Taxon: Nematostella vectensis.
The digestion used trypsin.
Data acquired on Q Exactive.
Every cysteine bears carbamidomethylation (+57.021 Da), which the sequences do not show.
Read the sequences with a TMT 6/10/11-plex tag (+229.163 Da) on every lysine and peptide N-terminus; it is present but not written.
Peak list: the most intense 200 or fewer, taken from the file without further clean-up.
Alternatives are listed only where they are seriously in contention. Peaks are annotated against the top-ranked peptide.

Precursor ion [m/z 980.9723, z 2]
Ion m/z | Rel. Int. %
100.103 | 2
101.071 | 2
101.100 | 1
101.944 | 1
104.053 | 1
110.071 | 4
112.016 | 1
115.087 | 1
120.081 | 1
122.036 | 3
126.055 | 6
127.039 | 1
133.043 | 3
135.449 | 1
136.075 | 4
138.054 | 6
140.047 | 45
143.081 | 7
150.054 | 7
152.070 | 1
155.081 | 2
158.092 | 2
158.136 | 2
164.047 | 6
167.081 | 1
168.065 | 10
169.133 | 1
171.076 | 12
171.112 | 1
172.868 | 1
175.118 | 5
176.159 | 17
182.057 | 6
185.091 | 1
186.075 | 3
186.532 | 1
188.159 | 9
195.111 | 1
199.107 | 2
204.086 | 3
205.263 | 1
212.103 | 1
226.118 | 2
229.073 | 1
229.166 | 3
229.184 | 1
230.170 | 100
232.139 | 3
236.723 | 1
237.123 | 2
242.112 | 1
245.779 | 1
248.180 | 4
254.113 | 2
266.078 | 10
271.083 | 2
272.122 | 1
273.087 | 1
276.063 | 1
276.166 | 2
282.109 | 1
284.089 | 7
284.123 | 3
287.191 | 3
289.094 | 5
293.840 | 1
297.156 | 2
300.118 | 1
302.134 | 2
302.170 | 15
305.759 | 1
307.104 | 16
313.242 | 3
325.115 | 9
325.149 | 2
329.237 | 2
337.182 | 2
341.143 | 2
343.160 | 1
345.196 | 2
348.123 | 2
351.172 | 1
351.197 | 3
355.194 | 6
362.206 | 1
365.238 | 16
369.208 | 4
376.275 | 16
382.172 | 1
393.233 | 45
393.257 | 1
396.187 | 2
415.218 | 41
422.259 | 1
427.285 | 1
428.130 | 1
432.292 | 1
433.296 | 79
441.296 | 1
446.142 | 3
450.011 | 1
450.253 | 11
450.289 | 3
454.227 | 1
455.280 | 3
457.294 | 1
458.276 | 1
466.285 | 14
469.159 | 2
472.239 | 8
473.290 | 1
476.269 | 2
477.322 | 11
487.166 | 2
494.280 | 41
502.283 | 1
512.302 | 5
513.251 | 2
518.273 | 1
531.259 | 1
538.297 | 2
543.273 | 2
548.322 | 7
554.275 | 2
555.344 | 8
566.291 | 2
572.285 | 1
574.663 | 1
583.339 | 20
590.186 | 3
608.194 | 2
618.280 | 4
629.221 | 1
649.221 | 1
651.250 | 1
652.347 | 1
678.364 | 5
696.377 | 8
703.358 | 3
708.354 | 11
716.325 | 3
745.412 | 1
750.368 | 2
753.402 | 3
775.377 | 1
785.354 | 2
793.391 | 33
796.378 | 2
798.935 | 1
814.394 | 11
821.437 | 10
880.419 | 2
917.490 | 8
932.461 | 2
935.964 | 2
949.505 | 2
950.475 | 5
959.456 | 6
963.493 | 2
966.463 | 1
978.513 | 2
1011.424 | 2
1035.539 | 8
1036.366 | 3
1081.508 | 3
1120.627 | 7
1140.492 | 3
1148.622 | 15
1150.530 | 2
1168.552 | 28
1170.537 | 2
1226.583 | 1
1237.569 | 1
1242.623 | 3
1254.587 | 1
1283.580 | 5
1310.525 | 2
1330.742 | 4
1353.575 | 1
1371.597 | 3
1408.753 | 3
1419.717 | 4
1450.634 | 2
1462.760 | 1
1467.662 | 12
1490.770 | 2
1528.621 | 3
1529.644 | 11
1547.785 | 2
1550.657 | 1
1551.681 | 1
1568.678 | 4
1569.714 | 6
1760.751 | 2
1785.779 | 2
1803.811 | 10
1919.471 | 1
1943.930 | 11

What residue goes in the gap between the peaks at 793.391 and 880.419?
The observed gap, 87.028, agrees with the residue mass of serine (S), 87.032.

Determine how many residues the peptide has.
Number of residues: 13.

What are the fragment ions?
376.275: y1 +K
433.296: y2 +G
548.322: y3 +D
708.354: y4 +C
821.437: y5 +L
950.475: y6 +E
1168.552: y8 +SM
1283.580: y9 +N[Deamidated]
1467.662: y11 +PS
393.233: b1 +Y
494.280: b2 +T
678.364: b4 +PS
793.391: b5 +N[Deamidated]
880.419: b6 +S
932.461: y6-H2O
1353.575: y10-NH3
1450.634: y11-NH3
1551.681: y12-NH3
476.269: b2-H2O
775.377: b5-H2O
365.238: a1
466.285: a2
282.109: internal PSN[Deamidated]-H2O
300.118: internal PSN[Deamidated]
348.123: internal SME
104.053: immonium M
133.043: immonium C(cam)
136.075: immonium Y
230.170: whole tag

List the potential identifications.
{"YTPSN[Deamidated]SMELCDGK": 0.99}

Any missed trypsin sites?
None.

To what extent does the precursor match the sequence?
From the calculated m/z, 980.9735, an error of -1.2 ppm follows.